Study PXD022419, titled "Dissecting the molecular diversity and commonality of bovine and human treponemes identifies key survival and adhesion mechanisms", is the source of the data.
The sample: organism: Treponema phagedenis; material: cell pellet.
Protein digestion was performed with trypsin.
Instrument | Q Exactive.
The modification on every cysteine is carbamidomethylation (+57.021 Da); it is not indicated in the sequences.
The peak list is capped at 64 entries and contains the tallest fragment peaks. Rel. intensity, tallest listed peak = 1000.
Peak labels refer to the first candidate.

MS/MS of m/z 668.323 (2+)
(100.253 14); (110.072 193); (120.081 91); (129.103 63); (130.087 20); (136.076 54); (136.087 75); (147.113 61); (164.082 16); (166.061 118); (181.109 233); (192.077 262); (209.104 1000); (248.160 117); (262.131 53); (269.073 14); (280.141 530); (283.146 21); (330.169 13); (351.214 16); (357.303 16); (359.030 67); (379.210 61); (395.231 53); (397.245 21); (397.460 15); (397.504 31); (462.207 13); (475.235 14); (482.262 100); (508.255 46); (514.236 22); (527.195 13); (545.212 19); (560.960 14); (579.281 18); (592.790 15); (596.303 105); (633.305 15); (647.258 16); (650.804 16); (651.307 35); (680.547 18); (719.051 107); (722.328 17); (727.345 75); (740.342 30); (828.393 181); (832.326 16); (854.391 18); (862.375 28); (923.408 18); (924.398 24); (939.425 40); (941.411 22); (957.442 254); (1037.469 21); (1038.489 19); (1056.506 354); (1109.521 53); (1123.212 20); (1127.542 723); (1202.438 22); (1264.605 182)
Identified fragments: b2 at 209.104 | y10 at 1127.542 | b3 at 280.141 | y9 at 1056.506 | y8 at 957.442 | a2 at 181.109 | Imm-H at 110.072 | y11 at 1264.605 | y7 at 828.393 | y2 at 248.160 | y5 at 596.303 | y4 at 482.262 | Imm-F at 120.081 | y6 at 727.345 | y1-H2O at 129.103 | y1 at 147.113 | b4 at 379.210 | y3 at 395.231 | b3-H2O at 262.131 | y10-H2O at 1109.521 | b5 at 508.255 | y8-H2O at 939.425 | b7 at 740.342 | b9-NH3 at 924.398 | b9 at 941.411 | y1-NH3 at 130.087 | y9-H2O at 1038.489 | b9-H2O at 923.408 | y5-NH3 at 579.281 | b8 at 854.391 | b7-H2O at 722.328 | a4 at 351.214 | VET internal at 330.169 | b9-H2O++ at 462.207
Candidate: AHAVETMNSFTK
Estimated probability: 99%
Mods: none; Matched intensity: 81%; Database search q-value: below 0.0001; Stretches of unproven order: none